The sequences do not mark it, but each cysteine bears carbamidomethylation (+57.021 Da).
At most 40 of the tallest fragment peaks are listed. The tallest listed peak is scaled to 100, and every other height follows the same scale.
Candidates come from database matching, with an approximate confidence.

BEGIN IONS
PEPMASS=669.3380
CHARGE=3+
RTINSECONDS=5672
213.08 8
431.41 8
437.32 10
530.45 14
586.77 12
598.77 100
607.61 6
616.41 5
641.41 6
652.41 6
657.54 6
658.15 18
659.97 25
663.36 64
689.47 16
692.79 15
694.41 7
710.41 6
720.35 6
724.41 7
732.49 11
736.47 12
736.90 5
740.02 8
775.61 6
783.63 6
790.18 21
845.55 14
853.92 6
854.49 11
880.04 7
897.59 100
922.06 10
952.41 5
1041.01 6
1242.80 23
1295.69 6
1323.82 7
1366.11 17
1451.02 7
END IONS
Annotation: y17++ 897.59; y17+++ 598.77; prec-H2O+++ 663.36; y15++ 790.18; b13++ 692.79; y7 736.47; y14++ 732.49; y8++ 437.32; b2 213.08; b17++ 880.04; y16++ 853.92
First choice: LVSQDVHVVVGHICSGATK
Chance of being right: 0.90
PTMs: only the fixed ones; Theoretical neutral mass: 2005.0415 Da; Mass error: -24.6 ppm; Backbone bonds with an ion: 8 of 18; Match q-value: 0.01; From protein: Amino acid ABC transporter, substrate-binding protein (dnl_54780, A0A975GIZ1); Precursor neutral mass: 2004.992 Da; Order not fixed by the main ion series: L1-V2, V6-G11, C14-A17, T18-K19

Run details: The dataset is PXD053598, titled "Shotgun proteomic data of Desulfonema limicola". In terms of species, the sample is from Desulfonema limicola str. Jadebusen. Sample conditions: strain: Jadebusen; material: cells; extract: whole-cell urea/thiourea lysate, tryptic in-solution digest (shotgun). enzyme=trypsin. The data come from Bruker Daltonics amaZon series. The fragment scans are low resolution (about ±0.5 m/z).